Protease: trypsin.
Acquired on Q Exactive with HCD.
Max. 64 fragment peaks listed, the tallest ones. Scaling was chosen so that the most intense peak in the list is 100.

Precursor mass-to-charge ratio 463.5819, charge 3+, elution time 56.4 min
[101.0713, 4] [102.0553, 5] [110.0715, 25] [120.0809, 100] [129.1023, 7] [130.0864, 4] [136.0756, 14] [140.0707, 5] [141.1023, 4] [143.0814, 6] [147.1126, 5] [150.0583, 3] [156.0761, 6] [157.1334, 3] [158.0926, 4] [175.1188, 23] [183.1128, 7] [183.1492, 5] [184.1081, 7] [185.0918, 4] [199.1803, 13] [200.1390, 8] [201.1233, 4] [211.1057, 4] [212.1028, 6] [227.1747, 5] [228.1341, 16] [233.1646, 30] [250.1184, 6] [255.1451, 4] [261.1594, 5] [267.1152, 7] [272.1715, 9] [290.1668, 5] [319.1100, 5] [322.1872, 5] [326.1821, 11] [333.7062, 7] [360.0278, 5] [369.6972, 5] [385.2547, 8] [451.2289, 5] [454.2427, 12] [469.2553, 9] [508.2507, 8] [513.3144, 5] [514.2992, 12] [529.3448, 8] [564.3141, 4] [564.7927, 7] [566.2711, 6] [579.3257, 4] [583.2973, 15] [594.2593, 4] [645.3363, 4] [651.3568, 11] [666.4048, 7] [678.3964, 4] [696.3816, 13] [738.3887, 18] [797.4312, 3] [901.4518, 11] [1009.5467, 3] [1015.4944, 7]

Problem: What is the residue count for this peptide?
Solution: It contains 11 residues.

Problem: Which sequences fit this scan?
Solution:
1. FLLNYSHELPR (99%)

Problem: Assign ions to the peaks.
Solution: 102.0553 imm(E), 110.0715 imm(H), 120.0809 imm(F), 136.0756 imm(Y), 158.0926 y1-NH3, 175.1188 y1, 199.1803 int(LL-CO), 200.1390 int(LN-CO), 227.1747 int(LL), 228.1341 int(LN), 233.1646 a2, 255.1451 y2-NH3, 261.1594 b2, 272.1715 y2, 326.1821 y5++, 369.6972 y6++, 385.2547 y3, 451.2289 y7++, 508.2507 y8++, 514.2992 y4, 564.7927 y9++, 738.3887 b6, 901.4518 y7, 1015.4944 y8

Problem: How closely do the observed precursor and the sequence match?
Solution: The error is -0.7 ppm relative to the theoretical m/z of 463.5822.

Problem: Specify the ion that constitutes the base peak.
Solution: m/z 120.0809 = imm(F); the immonium ion of phenylalanine.

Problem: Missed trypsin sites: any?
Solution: Zero missed sites.